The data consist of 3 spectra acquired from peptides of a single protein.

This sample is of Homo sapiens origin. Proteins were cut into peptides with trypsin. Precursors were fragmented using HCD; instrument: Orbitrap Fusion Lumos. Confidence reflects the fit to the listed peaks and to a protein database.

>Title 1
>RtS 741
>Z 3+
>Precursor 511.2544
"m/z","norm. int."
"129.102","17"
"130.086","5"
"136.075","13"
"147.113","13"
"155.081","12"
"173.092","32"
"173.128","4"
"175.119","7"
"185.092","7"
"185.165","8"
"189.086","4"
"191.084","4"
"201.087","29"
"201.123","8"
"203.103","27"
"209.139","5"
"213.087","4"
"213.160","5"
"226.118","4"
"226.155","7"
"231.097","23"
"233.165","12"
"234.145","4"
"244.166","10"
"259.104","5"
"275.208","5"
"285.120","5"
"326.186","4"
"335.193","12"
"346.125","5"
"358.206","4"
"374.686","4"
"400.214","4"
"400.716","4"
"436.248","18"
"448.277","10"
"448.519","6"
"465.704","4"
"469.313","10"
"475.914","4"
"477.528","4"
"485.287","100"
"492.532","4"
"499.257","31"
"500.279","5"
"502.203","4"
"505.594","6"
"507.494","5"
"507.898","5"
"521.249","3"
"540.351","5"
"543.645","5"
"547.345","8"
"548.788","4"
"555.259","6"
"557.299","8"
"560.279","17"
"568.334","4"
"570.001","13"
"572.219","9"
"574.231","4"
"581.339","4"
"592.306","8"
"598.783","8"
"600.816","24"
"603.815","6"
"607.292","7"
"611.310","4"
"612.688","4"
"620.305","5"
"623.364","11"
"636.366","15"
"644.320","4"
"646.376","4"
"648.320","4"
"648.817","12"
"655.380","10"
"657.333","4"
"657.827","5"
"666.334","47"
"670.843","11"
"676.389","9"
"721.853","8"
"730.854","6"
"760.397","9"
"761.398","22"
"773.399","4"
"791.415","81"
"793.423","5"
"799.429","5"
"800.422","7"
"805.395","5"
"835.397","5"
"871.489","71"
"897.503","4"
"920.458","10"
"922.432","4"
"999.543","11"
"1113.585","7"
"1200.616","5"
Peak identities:
871.489 y7
666.334 y12^2
173.092 a2
201.087 b2
600.816 y11^2
436.248 y7^2
129.102 y1-H2O
147.113 y1
999.543 y9
572.219 b6-H2O
592.306 y11-NH3^2
721.853 y13-H2O^2
557.299 y10^2
1113.585 y10
730.854 y13^2
1200.616 y11
130.086 y1-NH3
275.208 y2
657.827 y12-NH3^2
259.104 SNG internal
500.279 y9^2
548.788 y10-NH3^2
657.333 y12-H2O^2
226.118 GAP internal
646.376 y5
Proposed peptide: AEMSNGAPQELEKK (prob. 0.99)

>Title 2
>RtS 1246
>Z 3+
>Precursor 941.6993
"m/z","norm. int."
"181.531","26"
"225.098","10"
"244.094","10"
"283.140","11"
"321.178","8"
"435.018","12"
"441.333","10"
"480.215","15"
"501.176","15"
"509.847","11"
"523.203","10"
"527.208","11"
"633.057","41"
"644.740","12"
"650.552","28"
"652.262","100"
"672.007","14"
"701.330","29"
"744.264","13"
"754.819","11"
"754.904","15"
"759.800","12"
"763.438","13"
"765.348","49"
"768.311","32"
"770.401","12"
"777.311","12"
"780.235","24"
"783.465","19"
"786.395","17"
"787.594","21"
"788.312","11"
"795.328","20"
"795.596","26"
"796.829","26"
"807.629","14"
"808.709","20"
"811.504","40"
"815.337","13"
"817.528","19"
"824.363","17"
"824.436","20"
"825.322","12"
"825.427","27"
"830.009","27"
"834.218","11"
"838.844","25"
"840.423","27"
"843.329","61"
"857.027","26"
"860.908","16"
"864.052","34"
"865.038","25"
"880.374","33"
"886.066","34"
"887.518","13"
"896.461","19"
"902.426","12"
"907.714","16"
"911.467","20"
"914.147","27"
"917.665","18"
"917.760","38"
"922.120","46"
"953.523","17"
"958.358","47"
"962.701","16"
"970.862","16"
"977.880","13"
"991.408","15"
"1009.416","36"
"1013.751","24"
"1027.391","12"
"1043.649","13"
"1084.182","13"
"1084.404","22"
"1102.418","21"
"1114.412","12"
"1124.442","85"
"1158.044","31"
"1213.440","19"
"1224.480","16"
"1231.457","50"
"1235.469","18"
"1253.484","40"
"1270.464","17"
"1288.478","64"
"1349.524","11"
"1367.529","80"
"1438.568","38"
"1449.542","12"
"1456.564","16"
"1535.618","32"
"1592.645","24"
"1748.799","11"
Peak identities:
652.262 y6
1124.442 y10
1367.529 y12
1288.478 b12
843.329 b7
1231.457 b11
765.348 y7
958.358 b8
1253.484 y11
1438.568 y13
1009.416 y9
880.374 y8
768.311 y14^2
1535.618 y14
796.829 y15^2
1592.645 y15
1084.404 b10-H2O
1102.418 b10
1213.440 b11-H2O
1235.469 y23^2
1270.464 b12-H2O
1456.564 b14
1224.480 b12-CH4SO
991.408 y9-H2O
501.176 b4
480.215 y4
815.337 a7
744.264 b6
825.322 b7-H2O
1027.391 b9-H2O
759.800 y14-NH3^2
644.740 b12^2
1349.524 y12-H2O
788.312 y15-NH3^2
283.140 PAN internal
527.208 PANED internal
225.098 b2
244.094 EN internal
523.203 b9^2
Proposed peptide: SHEM[+15.9949]ENVDSGEGPANEDEDIGDDSMK (prob. 0.99)

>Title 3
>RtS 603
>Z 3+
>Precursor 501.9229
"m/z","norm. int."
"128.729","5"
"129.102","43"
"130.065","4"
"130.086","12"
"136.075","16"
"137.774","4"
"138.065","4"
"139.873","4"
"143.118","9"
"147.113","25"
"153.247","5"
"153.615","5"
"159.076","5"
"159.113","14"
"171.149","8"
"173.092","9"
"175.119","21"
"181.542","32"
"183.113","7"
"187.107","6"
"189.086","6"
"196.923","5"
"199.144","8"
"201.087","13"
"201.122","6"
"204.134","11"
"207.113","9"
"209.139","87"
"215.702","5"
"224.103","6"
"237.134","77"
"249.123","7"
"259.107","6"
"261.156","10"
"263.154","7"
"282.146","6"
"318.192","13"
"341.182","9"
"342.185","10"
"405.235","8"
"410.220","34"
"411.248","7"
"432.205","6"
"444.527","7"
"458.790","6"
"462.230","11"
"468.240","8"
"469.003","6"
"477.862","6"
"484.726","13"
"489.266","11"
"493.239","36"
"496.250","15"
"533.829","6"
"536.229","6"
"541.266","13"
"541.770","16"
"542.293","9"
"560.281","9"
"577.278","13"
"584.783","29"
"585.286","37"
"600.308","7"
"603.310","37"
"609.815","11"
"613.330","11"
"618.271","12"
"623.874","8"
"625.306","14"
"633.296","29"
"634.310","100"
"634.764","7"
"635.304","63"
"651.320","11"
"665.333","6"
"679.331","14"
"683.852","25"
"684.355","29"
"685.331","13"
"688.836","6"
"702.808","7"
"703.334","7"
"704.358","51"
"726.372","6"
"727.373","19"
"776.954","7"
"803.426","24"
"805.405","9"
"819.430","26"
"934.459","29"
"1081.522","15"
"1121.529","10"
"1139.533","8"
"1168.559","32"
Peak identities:
209.139 a2
237.134 b2
129.102 y1-H2O
585.286 y11^2 isotope
410.220 y8^2
1168.559 y11
584.783 y11^2
934.459 y9
684.355 y13^2 isotope
819.430 y8
147.113 y1
683.852 y13^2
541.770 y10^2 isotope
496.250 p-NH3^3
1081.522 y10
679.331 b13^2
685.331 b6
318.192 b3-H2O
541.266 y10^2
130.086 y1-NH3
204.134 y2
489.266 y5
187.107 y2-NH3
Proposed peptide: HVVSFDSSRPTSGK (prob. 0.99)

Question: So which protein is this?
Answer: Zinc finger protein Aiolos (IKZF3, Q9UKT9).

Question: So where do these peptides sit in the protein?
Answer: SHEMENVDSGEGPANEDEDIGDDSMK (34-59), HVVSFDSSRPTSGK (104-117), AEMSNGAPQELEKK (349-362).

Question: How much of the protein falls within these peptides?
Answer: A total of 54 of 509 residues (11%).